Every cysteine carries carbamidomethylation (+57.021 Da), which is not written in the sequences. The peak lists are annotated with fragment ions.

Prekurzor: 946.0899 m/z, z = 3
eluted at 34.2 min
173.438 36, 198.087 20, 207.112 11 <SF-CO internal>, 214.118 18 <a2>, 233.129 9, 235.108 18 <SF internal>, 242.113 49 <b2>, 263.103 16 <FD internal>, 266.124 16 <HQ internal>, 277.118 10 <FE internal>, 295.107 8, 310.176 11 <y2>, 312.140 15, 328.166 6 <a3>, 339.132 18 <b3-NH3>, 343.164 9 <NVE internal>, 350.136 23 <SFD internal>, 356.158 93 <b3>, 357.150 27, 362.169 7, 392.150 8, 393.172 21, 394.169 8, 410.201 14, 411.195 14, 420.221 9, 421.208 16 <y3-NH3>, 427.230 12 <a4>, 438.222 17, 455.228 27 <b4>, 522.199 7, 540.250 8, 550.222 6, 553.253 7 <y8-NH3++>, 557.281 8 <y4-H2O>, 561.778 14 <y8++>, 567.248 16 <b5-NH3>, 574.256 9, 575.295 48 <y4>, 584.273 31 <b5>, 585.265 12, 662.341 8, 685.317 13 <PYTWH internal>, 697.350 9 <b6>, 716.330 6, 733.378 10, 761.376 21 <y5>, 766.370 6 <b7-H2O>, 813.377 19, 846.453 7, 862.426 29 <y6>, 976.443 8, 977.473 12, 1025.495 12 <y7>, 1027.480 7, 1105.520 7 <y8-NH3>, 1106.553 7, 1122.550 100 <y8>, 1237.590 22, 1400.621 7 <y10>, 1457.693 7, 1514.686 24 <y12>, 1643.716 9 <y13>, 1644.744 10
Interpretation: [Delta:H(2)C(2)]-TNNVELSFDFEGGYDPYTWHQYK
Assignment confidence: probable, 85%
Competing matches: something unlisted (outside chance, 15%)
Monoisotopic mass: 2835.2453 Da
Error: +0.9 ppm
Intensity explained: 65%
Cleavages seen: 14 of 22
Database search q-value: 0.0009
Organism: Fusobacterium nucleatum
Order not shown by the fragments: T1-N2, S7-F10, Y14-D15, H20-Q21, Y22-K23

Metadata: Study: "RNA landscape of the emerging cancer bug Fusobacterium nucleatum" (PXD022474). This one is from Fusobacterium nucleatum subsp. nucleatum ATCC 23726. Sample conditions: strain: ATCC 23726. The digesting enzyme was trypsin. The fragmentation method was HCD, and the measurements were made on Orbitrap Fusion.